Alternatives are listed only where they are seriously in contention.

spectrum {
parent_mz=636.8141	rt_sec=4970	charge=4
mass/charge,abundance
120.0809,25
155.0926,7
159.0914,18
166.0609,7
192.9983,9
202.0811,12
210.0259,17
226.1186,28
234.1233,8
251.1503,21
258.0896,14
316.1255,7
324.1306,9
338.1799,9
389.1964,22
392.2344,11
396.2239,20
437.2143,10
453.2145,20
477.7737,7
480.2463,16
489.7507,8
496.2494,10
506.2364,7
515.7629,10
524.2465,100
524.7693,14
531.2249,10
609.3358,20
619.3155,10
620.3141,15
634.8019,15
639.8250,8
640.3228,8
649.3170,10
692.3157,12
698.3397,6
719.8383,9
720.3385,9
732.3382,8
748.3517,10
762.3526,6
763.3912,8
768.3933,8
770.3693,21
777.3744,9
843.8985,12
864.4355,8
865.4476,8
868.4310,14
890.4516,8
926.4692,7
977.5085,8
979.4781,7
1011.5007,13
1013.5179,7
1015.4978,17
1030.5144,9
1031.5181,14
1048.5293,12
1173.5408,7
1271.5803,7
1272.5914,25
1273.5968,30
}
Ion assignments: -
Best candidate: not identified
Measured neutral mass: 2543.227 Da

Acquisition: Organism(s): Homo sapiens. Experimental condition: strain: HEK293T; material: cells; extract: FLAG pull-down of PP7-tagged RNA. Protease used: trypsin. Recorded with HCD fragmentation (instrument: Orbitrap Fusion).